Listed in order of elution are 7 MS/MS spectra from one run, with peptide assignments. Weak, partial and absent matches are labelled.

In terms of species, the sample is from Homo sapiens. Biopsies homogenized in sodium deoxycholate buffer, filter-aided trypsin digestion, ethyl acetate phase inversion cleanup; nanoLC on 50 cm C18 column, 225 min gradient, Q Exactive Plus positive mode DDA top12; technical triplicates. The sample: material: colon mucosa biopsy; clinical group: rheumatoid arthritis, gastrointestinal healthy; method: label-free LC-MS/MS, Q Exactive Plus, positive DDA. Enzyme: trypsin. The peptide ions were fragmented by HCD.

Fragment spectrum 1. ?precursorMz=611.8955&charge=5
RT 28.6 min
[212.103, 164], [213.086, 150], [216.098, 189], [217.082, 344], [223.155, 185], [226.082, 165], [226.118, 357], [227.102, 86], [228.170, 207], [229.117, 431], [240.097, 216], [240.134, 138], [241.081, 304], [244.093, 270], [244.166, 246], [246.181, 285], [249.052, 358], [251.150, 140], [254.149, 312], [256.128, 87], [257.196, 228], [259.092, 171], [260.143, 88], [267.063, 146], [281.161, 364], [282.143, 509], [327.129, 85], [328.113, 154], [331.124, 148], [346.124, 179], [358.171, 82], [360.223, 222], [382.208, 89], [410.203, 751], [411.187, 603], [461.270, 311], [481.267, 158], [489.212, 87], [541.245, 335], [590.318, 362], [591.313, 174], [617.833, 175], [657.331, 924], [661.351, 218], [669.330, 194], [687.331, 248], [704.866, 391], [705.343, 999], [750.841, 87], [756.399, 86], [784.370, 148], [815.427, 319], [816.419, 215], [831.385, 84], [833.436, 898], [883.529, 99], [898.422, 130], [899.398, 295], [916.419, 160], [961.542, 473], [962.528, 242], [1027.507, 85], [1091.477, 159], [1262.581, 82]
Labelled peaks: 216.10 (int. QS), 217.08 (int. SE), 228.17 (y2-H2O), 229.12 (int. VE), 241.08 (int. EE-H2O), 246.18 (y2), 257.20 (int. KK), 259.09 (int. EE), 260.14 (int. MK), 281.16 (b3-H2O), 282.14 (b3-NH3), 328.11 (int. SEE-H2O), 346.12 (int. SEE), 358.17 (int. KND), 360.22 (y3), 410.20 (b4-H2O), 411.19 (b4-NH3), 461.27 (y4), 481.27 (y8^2), 489.21 (int. MKND), 541.25 (b5-H2O), 590.32 (y5), 617.83 (y11^2), 661.35 (y12^2), 669.33 (b6-H2O), 687.33 (y6-H2O), 704.87 (y13^2), 705.34 (y6), 750.84 (b13-H2O^2), 784.37 (b7-NH3), 815.43 (y7-H2O), 833.44 (y7), 899.40 (b8-NH3), 916.42 (b8)
Proposed peptides: {"QAVEMKNDKSEEEQSSSSVKKDETNVK at M+1": "70%", "QAVEMKNDKSEEEQ[Deamidated]SSSSVKKDETNVK": "20%"}

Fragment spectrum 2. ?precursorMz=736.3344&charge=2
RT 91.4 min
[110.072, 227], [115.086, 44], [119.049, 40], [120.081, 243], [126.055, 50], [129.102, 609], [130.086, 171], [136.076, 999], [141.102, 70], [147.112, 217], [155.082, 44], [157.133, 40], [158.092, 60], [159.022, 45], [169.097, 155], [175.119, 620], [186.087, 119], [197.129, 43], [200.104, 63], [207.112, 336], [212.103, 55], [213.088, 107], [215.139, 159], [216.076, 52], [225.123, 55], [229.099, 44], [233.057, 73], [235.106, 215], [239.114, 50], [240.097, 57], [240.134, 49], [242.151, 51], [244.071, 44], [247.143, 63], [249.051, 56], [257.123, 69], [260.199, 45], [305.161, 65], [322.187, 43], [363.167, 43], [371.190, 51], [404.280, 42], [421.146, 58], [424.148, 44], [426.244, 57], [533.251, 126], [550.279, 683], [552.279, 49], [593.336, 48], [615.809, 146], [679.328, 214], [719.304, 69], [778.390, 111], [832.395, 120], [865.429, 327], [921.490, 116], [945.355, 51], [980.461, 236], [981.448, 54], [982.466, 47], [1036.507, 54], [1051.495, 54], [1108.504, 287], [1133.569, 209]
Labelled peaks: 120.08 (imm. F), 136.08 (imm. Y), 158.09 (y1-NH3), 175.12 (y1), 186.09 (int. QG), 200.10 (int. AQ), 207.11 (a2), 229.10 (int. PM), 235.11 (b2), 257.12 (int. AQG), 305.16 (y2-NH3), 322.19 (y2), 363.17 (b3), 533.25 (y4-NH3), 550.28 (y4), 679.33 (y5), 778.39 (y6), 865.43 (y7), 980.46 (y8), 1051.50 (y9), 1108.50 (y10)
Proposed peptides: {"YAQGADSVEPMFR at M+1": "90%"}
Theoretical neutral mass: 1469.6609 Da

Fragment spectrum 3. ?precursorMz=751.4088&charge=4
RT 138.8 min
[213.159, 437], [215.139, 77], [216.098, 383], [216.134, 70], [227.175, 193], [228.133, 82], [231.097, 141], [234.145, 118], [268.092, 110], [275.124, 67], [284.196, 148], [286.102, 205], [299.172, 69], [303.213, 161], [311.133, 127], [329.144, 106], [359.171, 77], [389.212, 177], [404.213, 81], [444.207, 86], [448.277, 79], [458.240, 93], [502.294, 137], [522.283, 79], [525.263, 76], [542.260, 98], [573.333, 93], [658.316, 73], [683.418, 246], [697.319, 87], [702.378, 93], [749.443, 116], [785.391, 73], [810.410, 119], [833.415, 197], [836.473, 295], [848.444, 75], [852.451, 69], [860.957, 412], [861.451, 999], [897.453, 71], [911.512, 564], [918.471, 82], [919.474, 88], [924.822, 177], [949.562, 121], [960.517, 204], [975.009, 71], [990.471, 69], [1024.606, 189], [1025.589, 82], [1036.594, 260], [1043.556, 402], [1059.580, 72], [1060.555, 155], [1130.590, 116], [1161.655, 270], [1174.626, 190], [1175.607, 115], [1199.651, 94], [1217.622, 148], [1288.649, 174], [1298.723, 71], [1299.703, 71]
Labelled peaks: 227.18 (b2), 228.13 (int. GGI), 284.20 (int. GII), 299.17 (int. AQV), 311.13 (int. EAQ-H2O), 329.14 (int. EAQ), 683.42 (y6), 697.32 (int. PTSHHH), 852.45 (b17^2), 860.96 (y15^2), 911.51 (y8), 918.47 (y16^2), 975.01 (y17^2), 1024.61 (y9), 1130.59 (y21-NH3^2), 1161.66 (y10), 1174.63 (y22^2), 1298.72 (y11)
Proposed peptides: {"LLEAQVATGGIIDPTSHHHLPMPVAIQR at M+1": "90%"}
Theoretical neutral mass: 3000.5967 Da
Probable co-eluting peptide: TNIDVVPFNVAEGK [z=2] - 216.10 (b2), 404.21 (y4), 444.21 (b4), 861.45 (y8), 960.52 (y9), 1059.58 (y10)

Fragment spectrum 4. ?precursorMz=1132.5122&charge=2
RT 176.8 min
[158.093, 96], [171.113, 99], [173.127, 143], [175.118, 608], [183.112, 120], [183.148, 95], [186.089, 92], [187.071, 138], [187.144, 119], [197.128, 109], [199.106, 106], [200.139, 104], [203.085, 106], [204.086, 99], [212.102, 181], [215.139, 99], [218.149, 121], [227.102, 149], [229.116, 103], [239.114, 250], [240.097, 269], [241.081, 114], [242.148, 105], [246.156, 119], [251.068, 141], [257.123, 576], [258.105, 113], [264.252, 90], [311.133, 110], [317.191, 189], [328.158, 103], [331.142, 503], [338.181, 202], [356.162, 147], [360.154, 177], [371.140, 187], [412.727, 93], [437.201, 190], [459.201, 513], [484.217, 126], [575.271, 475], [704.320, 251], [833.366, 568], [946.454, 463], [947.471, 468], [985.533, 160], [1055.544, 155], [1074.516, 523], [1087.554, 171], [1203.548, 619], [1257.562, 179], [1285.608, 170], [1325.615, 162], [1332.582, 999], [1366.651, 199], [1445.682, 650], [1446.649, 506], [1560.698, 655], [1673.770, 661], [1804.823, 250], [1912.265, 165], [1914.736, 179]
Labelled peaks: 158.09 (y1-NH3), 175.12 (y1), 203.09 (b2), 229.12 (int. LD), 242.15 (int. QL), 246.16 (y2), 257.12 (int. QQ), 317.19 (y3), 328.16 (int. AQQ), 331.14 (b3), 459.20 (b4), 575.27 (y5), 704.32 (y6), 833.37 (y7), 946.45 (y8), 1074.52 (y9), 1203.55 (y10), 1332.58 (y11), 1445.68 (y12), 1560.70 (y13), 1673.77 (y14), 1804.82 (y15)
Proposed peptides: {"MAQQMLDLEEQLEEEEAAR at M+1": "90%"}
Theoretical neutral mass: 2262.0144 Da

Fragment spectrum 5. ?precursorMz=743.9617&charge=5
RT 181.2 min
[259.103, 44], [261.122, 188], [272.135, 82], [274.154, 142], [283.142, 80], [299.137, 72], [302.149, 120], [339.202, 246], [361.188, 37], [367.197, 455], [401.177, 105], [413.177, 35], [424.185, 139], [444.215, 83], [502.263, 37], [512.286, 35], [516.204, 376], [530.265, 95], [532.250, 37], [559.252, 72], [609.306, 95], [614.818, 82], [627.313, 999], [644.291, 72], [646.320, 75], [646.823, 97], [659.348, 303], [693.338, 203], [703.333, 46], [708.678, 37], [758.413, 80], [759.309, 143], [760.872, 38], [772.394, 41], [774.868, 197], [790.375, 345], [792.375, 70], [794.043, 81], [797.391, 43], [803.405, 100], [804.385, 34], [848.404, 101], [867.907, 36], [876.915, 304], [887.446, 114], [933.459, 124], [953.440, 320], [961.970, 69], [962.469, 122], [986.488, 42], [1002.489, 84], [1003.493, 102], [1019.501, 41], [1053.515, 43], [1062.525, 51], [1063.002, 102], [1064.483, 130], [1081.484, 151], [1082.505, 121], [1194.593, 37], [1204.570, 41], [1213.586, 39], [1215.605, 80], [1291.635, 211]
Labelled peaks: 259.10 (int. GNS), 261.12 (int. YP), 272.14 (b2), 299.14 (int. NSP), 302.15 (int. PGF), 339.20 (int. PLQ), 367.20 (y3), 401.18 (b3), 424.19 (int. YYP), 444.22 (b7^2), 502.26 (int. PLQY), 512.29 (int. PGFPL), 516.20 (b4), 530.27 (y4), 627.31 (y5), 644.29 (b5), 646.32 (y10^2), 646.82 (y10^2 isotope), 693.34 (b12^2), 708.68 (b19^3), 774.87 (b13^2), 790.38 (y6), 848.40 (b14^2), 867.91 (b15-H2O^2), 876.92 (b15^2), 933.46 (b16^2), 953.44 (y7), 961.97 (b17^2), 962.47 (b17^2 isotope), 986.49 (b8), 1002.49 (y18-NH3^2), 1064.48 (y8-NH3), 1081.48 (y8), 1194.59 (y9), 1204.57 (b22-NH3^2), 1291.64 (y10)
Proposed peptides: {"RDEDKDKVGNVEYFGLGNSPGFPLQYYPYYGK": "99%"}
Theoretical neutral mass: 3714.7631 Da

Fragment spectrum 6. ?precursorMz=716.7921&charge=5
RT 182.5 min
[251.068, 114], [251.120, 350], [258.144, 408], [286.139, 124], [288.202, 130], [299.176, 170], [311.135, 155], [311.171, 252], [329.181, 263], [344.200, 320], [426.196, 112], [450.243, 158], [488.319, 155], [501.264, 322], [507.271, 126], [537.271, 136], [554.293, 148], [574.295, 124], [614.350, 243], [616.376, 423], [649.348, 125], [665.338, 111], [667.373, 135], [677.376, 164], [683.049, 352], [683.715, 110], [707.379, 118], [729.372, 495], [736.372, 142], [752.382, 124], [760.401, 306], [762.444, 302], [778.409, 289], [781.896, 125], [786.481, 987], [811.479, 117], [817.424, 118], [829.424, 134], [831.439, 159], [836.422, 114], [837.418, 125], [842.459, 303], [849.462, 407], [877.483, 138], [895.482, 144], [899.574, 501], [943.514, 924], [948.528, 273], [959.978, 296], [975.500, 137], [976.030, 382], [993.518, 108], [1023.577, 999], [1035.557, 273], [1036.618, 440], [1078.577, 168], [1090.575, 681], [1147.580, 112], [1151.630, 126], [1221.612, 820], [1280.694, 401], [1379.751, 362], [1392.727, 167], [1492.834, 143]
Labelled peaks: 258.14 (b3), 288.20 (y2), 311.17 (b4-H2O), 329.18 (b4), 426.20 (int. EAQP), 488.32 (y4), 554.29 (int. PNVDK), 616.38 (y5), 667.37 (int. PNVDKL), 707.38 (b8), 760.40 (b9-H2O), 778.41 (b9), 786.48 (y7), 895.48 (precursor^4), 899.57 (y8), 975.50 (b11-H2O), 993.52 (b11), 1023.58 (y18^2), 1036.62 (y9), 1078.58 (y19-H2O^2), 1151.63 (y10), 1280.69 (y11), 1379.75 (y12), 1392.73 (y25-NH3^2), 1492.83 (y13)
Proposed peptides: {"GSLAAVAHAQSLVEAQPNVDKLVEDHLAVQSLIR at M+1": "90%"}
Theoretical neutral mass: 3577.9216 Da

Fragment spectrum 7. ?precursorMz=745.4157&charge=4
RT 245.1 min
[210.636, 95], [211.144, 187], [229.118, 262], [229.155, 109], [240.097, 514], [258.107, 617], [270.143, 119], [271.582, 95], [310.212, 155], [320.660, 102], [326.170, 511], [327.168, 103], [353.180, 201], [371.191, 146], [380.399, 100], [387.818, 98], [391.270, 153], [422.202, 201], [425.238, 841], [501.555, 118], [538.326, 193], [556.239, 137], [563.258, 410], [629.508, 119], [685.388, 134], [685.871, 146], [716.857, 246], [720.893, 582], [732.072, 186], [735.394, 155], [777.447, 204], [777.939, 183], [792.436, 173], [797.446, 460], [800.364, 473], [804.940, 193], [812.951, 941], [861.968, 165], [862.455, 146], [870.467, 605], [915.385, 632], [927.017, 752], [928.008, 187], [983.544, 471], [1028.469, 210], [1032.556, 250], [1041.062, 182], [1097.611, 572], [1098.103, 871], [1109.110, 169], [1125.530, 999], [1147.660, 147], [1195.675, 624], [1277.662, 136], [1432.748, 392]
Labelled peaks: 270.14 (b3-H2O), 310.21 (int. LPV), 371.19 (b4-H2O), 425.24 (int. PVLD), 685.39 (y11^2), 720.89 (y12^2), 732.07 (y19^3), 777.45 (y13^2), 797.45 (y21^3), 812.95 (y14^2), 861.97 (y15-NH3^2), 870.47 (y15^2), 927.02 (y16^2), 983.54 (y17^2), 1032.56 (y18-NH3^2), 1041.06 (y18^2), 1097.61 (y19^2), 1195.68 (y21^2)
Proposed peptides: {"SISTSLPVLDLIDAIAPNAVRQEMIRR": "90%"}
Theoretical neutral mass: 2977.6383 Da